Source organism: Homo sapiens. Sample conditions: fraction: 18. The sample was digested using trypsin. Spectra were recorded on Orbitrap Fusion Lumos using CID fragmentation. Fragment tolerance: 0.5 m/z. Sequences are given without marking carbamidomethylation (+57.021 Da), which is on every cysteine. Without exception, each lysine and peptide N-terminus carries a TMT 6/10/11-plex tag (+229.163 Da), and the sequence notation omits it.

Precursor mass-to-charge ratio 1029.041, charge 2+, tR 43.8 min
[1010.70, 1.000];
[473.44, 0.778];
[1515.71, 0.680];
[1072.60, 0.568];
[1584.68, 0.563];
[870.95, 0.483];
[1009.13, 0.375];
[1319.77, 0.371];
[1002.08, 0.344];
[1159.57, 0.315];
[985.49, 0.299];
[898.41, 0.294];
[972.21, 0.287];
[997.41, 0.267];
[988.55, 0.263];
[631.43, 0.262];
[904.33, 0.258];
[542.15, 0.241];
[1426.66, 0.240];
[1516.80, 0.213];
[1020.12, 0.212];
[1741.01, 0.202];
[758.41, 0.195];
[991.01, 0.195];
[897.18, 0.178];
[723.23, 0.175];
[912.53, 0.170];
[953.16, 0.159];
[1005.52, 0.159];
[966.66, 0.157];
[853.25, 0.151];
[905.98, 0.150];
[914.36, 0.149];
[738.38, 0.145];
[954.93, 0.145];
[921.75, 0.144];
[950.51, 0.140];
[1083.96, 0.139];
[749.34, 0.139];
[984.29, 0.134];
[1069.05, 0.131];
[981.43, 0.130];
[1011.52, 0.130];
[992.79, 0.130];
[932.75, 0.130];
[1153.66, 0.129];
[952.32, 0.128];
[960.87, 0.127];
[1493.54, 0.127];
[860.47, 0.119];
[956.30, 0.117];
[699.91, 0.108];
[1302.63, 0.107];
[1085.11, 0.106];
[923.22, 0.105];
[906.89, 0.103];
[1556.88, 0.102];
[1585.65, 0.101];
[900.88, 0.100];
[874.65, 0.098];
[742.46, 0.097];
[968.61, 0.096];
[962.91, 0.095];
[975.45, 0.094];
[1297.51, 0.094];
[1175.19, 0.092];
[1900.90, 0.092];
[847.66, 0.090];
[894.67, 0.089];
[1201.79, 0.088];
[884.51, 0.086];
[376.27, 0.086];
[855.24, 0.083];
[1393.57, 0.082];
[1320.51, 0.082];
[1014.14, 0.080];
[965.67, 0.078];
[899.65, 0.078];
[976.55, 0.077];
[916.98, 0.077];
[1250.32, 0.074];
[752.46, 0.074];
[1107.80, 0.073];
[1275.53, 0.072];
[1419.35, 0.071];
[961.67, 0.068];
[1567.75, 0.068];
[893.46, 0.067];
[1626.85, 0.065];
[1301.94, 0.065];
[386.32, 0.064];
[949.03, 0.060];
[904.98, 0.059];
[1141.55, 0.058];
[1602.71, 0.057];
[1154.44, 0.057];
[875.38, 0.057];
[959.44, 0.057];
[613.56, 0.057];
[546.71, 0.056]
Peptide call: SPQPVCSPAGSEGTPK [99%]
Formula: C82[13C]8H147N21[15N]2O29S
Bond coverage: 11 of 15
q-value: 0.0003
Organism: Homo sapiens
Observed mass: 2056.067 Da
Order not shown by the fragments: P2-Q3, P4-V5, G10-S11, G13-T14
Assigned peaks: 376.27 -> y1, 386.32 -> a2, 473.44 -> y2, 542.15 -> b3, 631.43 -> y4, 738.38 -> b5, 758.41 -> y13++, 870.95 -> y15++, 898.41 -> b6, 904.33 -> y7, 975.45 -> y8, 985.49 -> b7, 1020.12 -> precursor-H2O++, 1072.60 -> y9, 1141.55 -> y10-H2O, 1153.66 -> b9, 1159.57 -> y10, 1297.51 -> b11, 1302.63 -> y11-NH3, 1319.77 -> y11, 1426.66 -> b12, 1515.71 -> y13, 1516.80 -> y13 isotope, 1567.75 -> b14-NH3, 1584.68 -> b14, 1585.65 -> b14 isotope, 1626.85 -> y14-NH3